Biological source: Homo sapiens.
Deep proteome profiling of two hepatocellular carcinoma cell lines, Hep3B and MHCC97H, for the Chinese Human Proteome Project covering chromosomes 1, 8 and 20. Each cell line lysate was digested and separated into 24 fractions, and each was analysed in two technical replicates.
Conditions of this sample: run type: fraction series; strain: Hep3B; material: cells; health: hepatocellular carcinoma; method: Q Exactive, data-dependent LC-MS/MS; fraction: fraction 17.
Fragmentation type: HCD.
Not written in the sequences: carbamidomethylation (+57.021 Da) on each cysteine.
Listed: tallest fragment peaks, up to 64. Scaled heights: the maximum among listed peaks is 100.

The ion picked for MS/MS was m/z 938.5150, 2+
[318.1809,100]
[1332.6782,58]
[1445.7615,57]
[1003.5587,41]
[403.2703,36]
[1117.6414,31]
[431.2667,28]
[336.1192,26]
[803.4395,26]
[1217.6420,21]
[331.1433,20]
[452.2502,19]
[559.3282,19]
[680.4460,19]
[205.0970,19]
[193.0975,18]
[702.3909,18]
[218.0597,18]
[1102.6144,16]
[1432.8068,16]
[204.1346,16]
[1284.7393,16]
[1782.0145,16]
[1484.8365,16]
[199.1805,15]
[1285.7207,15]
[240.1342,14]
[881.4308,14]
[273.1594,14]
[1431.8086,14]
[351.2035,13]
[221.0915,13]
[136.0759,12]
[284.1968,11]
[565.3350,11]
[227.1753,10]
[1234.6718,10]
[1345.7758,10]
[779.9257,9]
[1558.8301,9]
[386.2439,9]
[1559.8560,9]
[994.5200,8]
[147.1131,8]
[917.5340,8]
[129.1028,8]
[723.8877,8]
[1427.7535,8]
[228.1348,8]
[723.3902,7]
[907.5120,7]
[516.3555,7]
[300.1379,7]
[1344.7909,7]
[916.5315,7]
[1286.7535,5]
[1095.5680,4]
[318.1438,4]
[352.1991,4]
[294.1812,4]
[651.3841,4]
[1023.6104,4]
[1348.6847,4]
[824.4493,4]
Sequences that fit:
* FGLILDDVSLTHLTFGK: high
Formula: C88H138N20O25; Cleavages seen: 15 of 16; Protein: Prohibitin 1 (PHB1, P35232); Order not fixed by the main ion series: F1-G2
Peak assignments:
[318.1809,100] b(3)
[1332.6782,58] y(12)
[1445.7615,57] y(13)
[1003.5587,41] y(9)
[403.2703,36] a(4)
[1117.6414,31] n/a
[431.2667,28] b(4)
[336.1192,26] n/a
[803.4395,26] y(7)
[1217.6420,21] y(11)
[331.1433,20] n/a
[452.2502,19] y(4)
[559.3282,19] n/a
[680.4460,19] n/a
[205.0970,19] b(2)
[193.0975,18] n/a
[702.3909,18] y(6)
[218.0597,18] n/a
[1102.6144,16] y(10)
[1432.8068,16] n/a
[204.1346,16] y(2)
[1284.7393,16] n/a
[1782.0145,16] n/a
[1484.8365,16] n/a
[199.1805,15] LI-CO internal
[1285.7207,15] n/a
[240.1342,14] n/a
[881.4308,14] n/a
[273.1594,14] n/a
[1431.8086,14] n/a
[351.2035,13] y(3)
[221.0915,13] n/a
[136.0759,12] n/a
[284.1968,11] GLI internal
[565.3350,11] y(5)
[227.1753,10] LI internal
[1234.6718,10] n/a
[1345.7758,10] n/a
[779.9257,9] y(14)++
[1558.8301,9] y(14)
[386.2439,9] n/a
[1559.8560,9] n/a
[994.5200,8] n/a
[147.1131,8] y(1)
[917.5340,8] n/a
[129.1028,8] y(1)-H2O
[723.8877,8] y(13)++ isotope
[1427.7535,8] y(13)-H2O
[228.1348,8] n/a
[723.3902,7] y(13)++
[907.5120,7] n/a
[516.3555,7] n/a
[300.1379,7] n/a
[1344.7909,7] n/a
[916.5315,7] y(8)
[1286.7535,5] n/a
[1095.5680,4] n/a
[318.1438,4] n/a
[352.1991,4] LTH internal
[294.1812,4] n/a
[651.3841,4] n/a
[1023.6104,4] n/a
[1348.6847,4] n/a
[824.4493,4] n/a